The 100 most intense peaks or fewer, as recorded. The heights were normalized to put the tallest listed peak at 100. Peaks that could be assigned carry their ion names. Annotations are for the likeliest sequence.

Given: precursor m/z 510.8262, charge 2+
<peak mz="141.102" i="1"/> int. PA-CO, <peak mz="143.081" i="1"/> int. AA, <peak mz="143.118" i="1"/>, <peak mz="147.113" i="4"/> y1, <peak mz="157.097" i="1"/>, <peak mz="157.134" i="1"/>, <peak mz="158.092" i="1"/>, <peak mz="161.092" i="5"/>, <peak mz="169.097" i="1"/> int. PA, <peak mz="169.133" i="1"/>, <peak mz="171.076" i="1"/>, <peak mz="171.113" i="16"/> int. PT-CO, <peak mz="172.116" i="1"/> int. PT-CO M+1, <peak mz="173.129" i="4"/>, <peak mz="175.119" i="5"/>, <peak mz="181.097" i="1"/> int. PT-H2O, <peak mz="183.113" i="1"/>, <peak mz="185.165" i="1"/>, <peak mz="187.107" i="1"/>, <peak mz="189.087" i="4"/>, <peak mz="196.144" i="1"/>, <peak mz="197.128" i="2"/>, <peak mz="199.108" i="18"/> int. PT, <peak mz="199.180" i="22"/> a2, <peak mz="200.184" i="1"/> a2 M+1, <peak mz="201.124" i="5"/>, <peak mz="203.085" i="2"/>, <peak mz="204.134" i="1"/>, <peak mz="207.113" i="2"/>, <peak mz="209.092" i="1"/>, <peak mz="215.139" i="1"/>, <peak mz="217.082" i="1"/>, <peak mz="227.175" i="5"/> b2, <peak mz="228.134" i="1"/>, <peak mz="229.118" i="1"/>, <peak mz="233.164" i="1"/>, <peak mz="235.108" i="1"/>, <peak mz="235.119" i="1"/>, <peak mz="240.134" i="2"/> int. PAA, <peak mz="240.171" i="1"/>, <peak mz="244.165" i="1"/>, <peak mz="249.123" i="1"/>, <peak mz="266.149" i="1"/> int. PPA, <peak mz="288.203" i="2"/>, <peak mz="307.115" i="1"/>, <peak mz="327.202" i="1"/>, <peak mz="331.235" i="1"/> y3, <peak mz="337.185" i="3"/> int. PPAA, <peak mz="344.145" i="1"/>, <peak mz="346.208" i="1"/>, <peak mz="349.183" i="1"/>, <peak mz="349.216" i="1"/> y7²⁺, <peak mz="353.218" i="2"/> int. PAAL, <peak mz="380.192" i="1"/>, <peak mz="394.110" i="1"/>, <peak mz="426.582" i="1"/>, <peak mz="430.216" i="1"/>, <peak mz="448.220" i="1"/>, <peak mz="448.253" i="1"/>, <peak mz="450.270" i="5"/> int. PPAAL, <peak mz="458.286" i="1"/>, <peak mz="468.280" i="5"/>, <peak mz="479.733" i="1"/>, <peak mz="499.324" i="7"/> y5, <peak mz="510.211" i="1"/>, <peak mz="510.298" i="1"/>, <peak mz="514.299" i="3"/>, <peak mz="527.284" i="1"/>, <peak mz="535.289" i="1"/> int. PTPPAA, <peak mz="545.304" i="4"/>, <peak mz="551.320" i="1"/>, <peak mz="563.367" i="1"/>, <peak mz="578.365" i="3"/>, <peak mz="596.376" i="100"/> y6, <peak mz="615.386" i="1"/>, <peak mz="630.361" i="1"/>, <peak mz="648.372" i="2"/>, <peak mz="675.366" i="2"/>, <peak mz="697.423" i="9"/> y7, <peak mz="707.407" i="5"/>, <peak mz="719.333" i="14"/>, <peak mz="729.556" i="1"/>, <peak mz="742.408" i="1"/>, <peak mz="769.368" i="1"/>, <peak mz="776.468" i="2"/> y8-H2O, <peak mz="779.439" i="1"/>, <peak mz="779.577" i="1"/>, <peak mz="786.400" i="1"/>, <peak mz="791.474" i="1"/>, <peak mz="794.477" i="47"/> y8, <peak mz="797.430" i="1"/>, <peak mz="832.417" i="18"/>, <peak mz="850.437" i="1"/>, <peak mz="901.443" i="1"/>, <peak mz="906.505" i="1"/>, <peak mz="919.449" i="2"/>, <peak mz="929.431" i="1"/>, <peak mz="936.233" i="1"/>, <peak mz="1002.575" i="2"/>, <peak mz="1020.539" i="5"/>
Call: ILPTPPAALK
Estimated probability: 99%
Modifications: none
Elemental formula: C49H85N11O12
Calculated monoisotopic mass: 1019.6379 Da
Error: -0.1 ppm
Matched intensity: 66%
Protein match: Inositol hexakisphosphate and diphosphoinositol-pentakisphosphate kinase 2 (Ppip5k2, Q6ZQB6)
Position in protein: 1075-1084
Organism: Mus musculus
Neutral mass: 1019.638 Da
Order not shown by the fragments: P6-A7, A8-L9

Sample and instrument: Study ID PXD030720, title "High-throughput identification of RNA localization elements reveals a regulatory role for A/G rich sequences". The sample originates from Mus musculus. Experimental condition: material: RNA pull-down eluate from differentiated neuronal cell lysate; extract: desthiobiotinylated RNA affinity purification. Digest: trypsin. Tandem mass spectra were obtained on Q Exactive HF. The software merged each recognised isotope cluster into one peak at charge 1.